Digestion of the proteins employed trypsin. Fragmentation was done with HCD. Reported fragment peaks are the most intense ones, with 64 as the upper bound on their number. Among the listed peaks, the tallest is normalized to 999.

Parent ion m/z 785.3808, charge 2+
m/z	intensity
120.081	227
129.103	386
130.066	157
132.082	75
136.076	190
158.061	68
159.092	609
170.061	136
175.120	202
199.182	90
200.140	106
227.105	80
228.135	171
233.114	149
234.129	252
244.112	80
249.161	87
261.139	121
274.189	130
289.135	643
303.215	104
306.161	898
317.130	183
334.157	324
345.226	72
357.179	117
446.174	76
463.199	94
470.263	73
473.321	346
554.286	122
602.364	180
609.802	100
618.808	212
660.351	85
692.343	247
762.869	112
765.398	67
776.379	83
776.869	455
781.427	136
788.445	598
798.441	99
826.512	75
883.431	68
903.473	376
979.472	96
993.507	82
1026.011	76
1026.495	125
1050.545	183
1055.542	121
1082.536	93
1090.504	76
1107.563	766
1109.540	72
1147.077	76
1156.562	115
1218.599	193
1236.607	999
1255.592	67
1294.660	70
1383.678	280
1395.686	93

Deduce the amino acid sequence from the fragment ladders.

Precursor (2+) at m/z 785.3808: neutral mass 1568.747 Da.

The y ladder begins at 19.018 (water plus a proton) and is read from the C-terminus:
y2 303.215: +284.197 = a gap that could be K + R
y4 473.321: +170.106 = a gap that could be A + V, or G + L/I
y5 602.364: +129.043 = E
y6 788.445: +186.081 = W
y7 903.473: +115.028 = maybe D
y8 1050.545: +147.072 = F
y9 1107.563: +57.018 = G
y10 1236.607: +129.044 = E
y11 1383.678: +147.071 = F
End of the y ladder to MH+: 186.08 = W

The b-ion series, read from the N-terminus, with a start of 1.007 (one proton):
b2 334.157: +333.150 = a gap that could be F + W
b3 463.199: +129.042 = E

Combined: WFEGF<115.028>WE<170.106><284.197>. These steps give only the mass of each gap.

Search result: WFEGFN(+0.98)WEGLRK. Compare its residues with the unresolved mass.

The gap of 115.028 is N(+0.98), calculated 115.027.
The gap of 170.106 is GL, calculated 170.106.
The gap of 284.197 is RK, calculated 284.196.
The peptide's calculated mass is 1568.741 Da.

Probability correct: 99%
Peak annotations: 303.215 -> y2, 473.321 -> y4, 602.364 -> y5, 788.445 -> y6, 903.473 -> y7, 1050.545 -> y8, 1107.563 -> y9, 554.286 -> y9²⁺, 1236.607 -> y10, 618.808 -> y10²⁺, 1383.678 -> y11, 692.343 -> y11²⁺, 334.157 -> b2, 463.199 -> b3, 129.103 -> y1-H2O, 1218.599 -> y10-H2O, 609.802 -> y10-H2O²⁺, 306.161 -> a2, 776.379 -> prec-H2O²⁺, 776.869 -> prec-NH3²⁺, 120.081 -> Imm-F, 159.092 -> Imm-W